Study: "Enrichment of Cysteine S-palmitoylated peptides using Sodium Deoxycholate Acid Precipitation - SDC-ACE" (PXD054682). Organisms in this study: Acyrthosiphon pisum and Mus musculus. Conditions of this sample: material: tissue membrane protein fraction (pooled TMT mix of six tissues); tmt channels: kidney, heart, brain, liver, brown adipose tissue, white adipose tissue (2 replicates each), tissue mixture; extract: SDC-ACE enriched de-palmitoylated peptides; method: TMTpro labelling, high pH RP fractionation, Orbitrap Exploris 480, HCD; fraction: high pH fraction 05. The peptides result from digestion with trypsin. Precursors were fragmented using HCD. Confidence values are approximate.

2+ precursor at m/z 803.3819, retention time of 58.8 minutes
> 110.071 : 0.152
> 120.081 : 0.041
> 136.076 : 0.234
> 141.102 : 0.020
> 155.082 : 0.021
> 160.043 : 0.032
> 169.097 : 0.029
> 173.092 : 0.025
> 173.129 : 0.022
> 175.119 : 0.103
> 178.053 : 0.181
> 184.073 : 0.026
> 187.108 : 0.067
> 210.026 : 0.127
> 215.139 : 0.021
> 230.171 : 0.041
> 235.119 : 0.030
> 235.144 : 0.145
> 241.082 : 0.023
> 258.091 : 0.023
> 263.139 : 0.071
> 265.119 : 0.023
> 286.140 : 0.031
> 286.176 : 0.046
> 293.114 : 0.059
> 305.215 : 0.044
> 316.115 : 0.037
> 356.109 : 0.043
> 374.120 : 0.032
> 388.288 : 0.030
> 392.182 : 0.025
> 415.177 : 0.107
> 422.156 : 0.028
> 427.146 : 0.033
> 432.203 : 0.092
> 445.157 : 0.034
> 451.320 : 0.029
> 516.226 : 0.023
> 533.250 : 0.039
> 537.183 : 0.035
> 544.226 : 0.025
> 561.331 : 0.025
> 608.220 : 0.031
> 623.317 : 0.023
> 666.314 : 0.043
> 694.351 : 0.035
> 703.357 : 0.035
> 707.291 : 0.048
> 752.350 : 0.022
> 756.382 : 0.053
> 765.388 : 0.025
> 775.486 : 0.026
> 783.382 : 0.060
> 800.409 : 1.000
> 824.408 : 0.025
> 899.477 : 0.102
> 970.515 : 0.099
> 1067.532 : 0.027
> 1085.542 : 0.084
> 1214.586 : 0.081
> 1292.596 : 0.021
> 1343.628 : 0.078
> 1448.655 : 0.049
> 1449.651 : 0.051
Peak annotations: y1 +R at 175.119, y3 +PC(cam) at 432.203, y4 +T at 533.250, y6 +GL at 703.357, y7 +P at 800.409, y8 +V at 899.477, y9 +A at 970.515, y10 +D at 1085.542, y11 +E at 1214.586, y12 +E at 1343.628, b2 +VY at 263.139, b3 +E at 392.182, b6 +EDA at 707.291, y3-NH3 at 415.177, y4-NH3 at 516.226, y7-NH3 at 783.382, y10-H2O at 1067.532, a2 at 235.144, internal PG at 155.082, internal LT at 215.139, internal PC(cam) at 258.091, internal YE-CO at 265.119, internal DAV at 286.140, internal YE at 293.114, internal EDA at 316.115, internal EED-H2O at 356.109, internal EED at 374.120, internal YEE at 422.156, internal EEDA at 445.157, internal YEED at 537.183, Y immonium at 136.076
Ranked matches:
* VYEEDAVPGLTPC(cam)R (0.99)
Chemical formula: C69H108N18O24S | Share of listed intensity explained: 66% | Cleavages seen: 10 of 13 | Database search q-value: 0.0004 | Taxon: Mus musculus | Neutral mass: 1604.749 Da